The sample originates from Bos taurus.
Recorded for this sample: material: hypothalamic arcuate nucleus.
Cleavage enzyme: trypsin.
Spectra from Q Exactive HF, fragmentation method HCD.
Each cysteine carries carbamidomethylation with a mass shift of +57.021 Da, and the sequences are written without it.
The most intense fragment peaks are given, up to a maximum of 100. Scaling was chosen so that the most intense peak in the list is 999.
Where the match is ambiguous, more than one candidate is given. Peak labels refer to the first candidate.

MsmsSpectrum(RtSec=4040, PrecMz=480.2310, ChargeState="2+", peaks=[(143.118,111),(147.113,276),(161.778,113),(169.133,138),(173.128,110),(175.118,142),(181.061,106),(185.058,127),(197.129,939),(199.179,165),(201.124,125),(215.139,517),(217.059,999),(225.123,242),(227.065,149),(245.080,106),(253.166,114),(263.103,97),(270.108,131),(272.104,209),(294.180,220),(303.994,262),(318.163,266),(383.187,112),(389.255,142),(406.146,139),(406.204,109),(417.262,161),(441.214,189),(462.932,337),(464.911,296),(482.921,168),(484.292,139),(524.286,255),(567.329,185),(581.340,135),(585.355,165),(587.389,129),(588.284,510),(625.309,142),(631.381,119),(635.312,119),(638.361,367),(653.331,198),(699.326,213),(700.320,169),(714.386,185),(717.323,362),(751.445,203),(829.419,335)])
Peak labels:
- y1, 147.113
- a2, 215.139
- b2-H2O, 225.123
- y2, 294.180
- y3, 441.214
- y4-CH4SO, 524.286
- y4, 588.284
- y5-CH4SO, 653.331
- y5, 717.323
Possible peptides:
1) ELEFM[Oxidation]FK [99%]
Mods: oxidation on M5; Precursor error: +0.5 ppm; Cleavages seen: 5 of 6; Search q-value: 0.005; Source protein: C-type lectin domain family 2 member L (CLEC2L, F1MW34); Location: 143-149; Protein's organism: Bos taurus; Precursor neutral mass: 958.447 Da; Stretches of unproven order: E1-L2